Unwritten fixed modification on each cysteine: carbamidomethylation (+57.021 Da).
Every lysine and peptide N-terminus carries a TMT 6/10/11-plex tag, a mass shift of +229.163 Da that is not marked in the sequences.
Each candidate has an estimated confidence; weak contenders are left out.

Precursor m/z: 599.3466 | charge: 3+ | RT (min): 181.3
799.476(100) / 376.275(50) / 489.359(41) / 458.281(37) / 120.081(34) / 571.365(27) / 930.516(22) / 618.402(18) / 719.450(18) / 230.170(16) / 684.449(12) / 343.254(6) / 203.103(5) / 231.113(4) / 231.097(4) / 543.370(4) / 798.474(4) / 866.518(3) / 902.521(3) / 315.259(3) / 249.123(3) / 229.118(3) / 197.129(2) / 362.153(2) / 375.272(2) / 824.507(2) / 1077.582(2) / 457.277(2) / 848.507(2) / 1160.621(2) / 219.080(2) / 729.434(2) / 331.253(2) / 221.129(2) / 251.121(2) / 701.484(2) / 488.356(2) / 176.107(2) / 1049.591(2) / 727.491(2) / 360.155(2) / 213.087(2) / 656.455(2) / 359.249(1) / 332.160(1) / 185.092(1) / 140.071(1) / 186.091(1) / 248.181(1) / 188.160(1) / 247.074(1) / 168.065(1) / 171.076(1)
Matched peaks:
120.081: Imm-F
203.103: internal TE-CO
213.087: internal TE-H2O
219.080: internal DM-CO
221.129: internal FT-CO
229.118: internal DI
230.170: cleaved tag
231.097: internal TE
231.113: internal FT-H2O
247.074: internal DM
249.123: internal FT
315.259: a1
343.254: b1
359.249: y1-NH3
376.275: y1
458.281: b2
489.359: y2
543.370: a3
571.365: b3
618.402: y3
656.455: a4
684.449: b4
719.450: y4
799.476: b5
848.507: y5-H2O
866.518: y5
902.521: a6
930.516: b6
1049.591: a7
1077.582: b7
1160.621: b8-H2O
Call: LDILDMFTEIK, 99%
Calculated monoisotopic mass: 1795.0207 Da
Explained intensity: 92%
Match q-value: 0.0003
Protein match: Adenylosuccinate synthetase isozyme 2 (ADSS2, P30520)
Organism: Homo sapiens
Order not shown by the fragments: none

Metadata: The sample was taken from Homo sapiens. Sample details: material: lung tissue; clinical group: never-smoker lung adenocarcinoma without EGFR or ALK alteration; extract: tryptic peptides, high-pH reversed-phase fraction, global proteome; fraction: 18. Cleavage enzyme: trypsin. MS instrument: Q Exactive | fragmentation: HCD.